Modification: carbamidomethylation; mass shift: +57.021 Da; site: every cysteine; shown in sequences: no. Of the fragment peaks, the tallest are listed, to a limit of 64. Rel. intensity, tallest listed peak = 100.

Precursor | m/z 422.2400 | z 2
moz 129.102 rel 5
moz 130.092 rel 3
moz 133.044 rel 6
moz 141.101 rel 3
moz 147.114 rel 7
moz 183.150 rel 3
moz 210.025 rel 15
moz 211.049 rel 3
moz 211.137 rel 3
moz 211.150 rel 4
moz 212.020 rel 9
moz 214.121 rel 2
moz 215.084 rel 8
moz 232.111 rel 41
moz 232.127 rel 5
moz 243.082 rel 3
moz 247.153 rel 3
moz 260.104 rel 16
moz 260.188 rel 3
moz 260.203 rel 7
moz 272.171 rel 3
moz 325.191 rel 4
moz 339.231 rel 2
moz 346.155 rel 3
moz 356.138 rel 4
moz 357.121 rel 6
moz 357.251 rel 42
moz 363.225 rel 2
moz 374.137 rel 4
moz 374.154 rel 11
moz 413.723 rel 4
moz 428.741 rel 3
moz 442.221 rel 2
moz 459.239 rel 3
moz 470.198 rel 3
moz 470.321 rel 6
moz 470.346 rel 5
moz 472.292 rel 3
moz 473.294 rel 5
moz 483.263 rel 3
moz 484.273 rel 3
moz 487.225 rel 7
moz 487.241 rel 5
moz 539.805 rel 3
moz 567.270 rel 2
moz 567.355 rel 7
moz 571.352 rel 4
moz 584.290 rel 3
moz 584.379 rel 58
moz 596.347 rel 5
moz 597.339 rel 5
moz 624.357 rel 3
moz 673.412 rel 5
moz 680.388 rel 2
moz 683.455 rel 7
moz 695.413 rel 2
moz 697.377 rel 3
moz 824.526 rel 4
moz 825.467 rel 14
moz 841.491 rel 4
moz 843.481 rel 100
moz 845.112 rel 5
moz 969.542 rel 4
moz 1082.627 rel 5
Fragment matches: 129.102: y1-H2O; 133.044: a1; 147.114: y1; 214.121: internal VN; 232.111: a2; 260.104: b2; 260.203: y2; 325.191: internal NLP; 346.155: a3; 356.138: b3-H2O; 357.121: b3-NH3; 357.251: y3; 374.154: b3; 413.723: precursor-NH3++; 459.239: a4; 487.241: b4; 567.270: b5-NH3; 567.355: y5-NH3; 584.290: b5; 584.379: y5; 683.455: y6; 697.377: b6; 843.481: precursor
Peptide matches:
#1 CVNLPLK, 99%
Modifications: only the fixed ones
Chemical formula: C37H66N10O10S
Calculated mass: 842.4684 Da
Precursor mass error: -3.5 ppm
Intensity explained: 66%
Bonds covered: 6 of 6
Precursor neutral mass: 842.465 Da
Order taken from the database: none

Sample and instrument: Sample from Schistosoma haematobium. Protease used: trypsin. The spectra were recorded on TripleTOF 5600.